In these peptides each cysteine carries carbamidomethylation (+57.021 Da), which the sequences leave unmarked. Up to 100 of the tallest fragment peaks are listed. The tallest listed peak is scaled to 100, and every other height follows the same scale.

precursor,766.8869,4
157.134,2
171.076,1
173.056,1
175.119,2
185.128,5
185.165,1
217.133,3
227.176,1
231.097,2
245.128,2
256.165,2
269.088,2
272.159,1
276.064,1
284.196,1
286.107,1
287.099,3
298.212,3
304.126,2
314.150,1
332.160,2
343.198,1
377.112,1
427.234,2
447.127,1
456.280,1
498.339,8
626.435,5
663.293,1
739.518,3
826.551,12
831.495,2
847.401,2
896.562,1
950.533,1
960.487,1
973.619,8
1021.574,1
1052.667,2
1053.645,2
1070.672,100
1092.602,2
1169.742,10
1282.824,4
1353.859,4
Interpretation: DGNCTDCIKDCTSALALVPFSIKPLLR (almost certain, 99%)
Elemental formula: C131H218N36O42S3
Monoisotopic mass: 3063.5191 Da
Error: -0.2 ppm
Matched intensity: 90%
Bonds covered: 13 of 26
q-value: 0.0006
Protein: Mitochondrial import receptor subunit TOM34 (Tomm34, A0A3L7HDR5)
Location: 64-90
Order taken from the database: D1-G2, T5-L15, P24-L26
Annotation: 157.13 is int AL-CO, 173.06 is b_2, 175.12 is y_1, 185.13 is int AL, 217.13 is int PF-CO, 227.18 is int LL, 245.13 is int PF, 256.17 is int ALA, 269.09 is b_3-H2O, 272.16 is int SAL, 276.06 is int DC, 284.20 is int ALV, 287.10 is b_3, 298.21 is int LAL, 314.15 is int PFS-H2O, 332.16 is int PFS, 343.20 is int SALA, 377.11 is int CTD, 447.13 is b_4, 498.34 is y_4, 626.44 is y_5, 739.52 is y_6, 826.55 is y_7, 973.62 is y_8, 1052.67 is y_9-H2O, 1053.65 is y_9-NH3, 1070.67 is y_9, 1169.74 is y_10, 1282.82 is y_11, 1353.86 is y_12

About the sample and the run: Sample source (organism): Cricetulus griseus. Sample conditions: strain: CHO cells; material: cells; extract: membrane fraction. The protease used was trypsin. The peptides were measured on Q Exactive HF. Fragment m/z values are singly charged equivalents where a charge could be assigned, and as recorded otherwise.